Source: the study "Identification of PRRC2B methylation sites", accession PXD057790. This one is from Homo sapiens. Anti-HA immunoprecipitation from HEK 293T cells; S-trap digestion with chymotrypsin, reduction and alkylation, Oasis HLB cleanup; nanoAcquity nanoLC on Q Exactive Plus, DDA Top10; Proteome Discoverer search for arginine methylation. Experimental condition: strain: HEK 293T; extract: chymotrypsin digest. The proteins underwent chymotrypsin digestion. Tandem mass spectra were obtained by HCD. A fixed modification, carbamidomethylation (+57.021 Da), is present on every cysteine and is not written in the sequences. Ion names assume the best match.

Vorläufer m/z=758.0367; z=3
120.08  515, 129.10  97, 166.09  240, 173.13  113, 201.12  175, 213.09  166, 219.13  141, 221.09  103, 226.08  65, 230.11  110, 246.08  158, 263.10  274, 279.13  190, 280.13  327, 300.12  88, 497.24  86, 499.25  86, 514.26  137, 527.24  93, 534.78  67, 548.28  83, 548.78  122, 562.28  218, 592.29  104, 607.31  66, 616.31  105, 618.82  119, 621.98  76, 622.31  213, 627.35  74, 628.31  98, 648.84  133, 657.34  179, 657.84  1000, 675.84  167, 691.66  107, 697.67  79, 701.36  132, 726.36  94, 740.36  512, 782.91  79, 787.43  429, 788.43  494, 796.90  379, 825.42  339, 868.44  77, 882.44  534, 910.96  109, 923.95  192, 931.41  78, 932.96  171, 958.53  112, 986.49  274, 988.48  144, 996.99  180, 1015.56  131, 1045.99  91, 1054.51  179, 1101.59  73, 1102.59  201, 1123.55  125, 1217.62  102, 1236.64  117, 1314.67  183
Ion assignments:
166.09 → y1 +F
280.13 → y2 +N
628.31 → b5
986.49 → b9
1123.55 → b10 +H
562.28 → b10^2
1236.64 → b11 +L
618.82 → b11^2
675.84 → b12^2 +N
740.36 → b13^2 +E
796.90 → b14^2 +L
825.42 → b15^2 +G
882.44 → b16^2 +N
932.96 → b17^2 +T
996.99 → b18^2 +Q
263.10 → y2-NH3
923.95 → b17-H2O^2
988.48 → b18-NH3^2
173.13 → TV-CO internal
201.12 → TV internal
230.11 → TQ internal
120.08 → Imm-F
Sequence: LQDRDTGTVHLNELGNTQNF
Certainty: 99%
Next best: none
Chemical formula: C95H150N30O35
Calculated mass: 2271.0880 Da
Bonds covered: 12 of 19
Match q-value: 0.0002
Protein match: Pre-rRNA-processing protein TSR1 homolog (TSR1, Q2NL82)
Species: Homo sapiens
Neutral mass: 2271.088 Da
Residues whose order the peaks leave open: L1-D5, T6-V9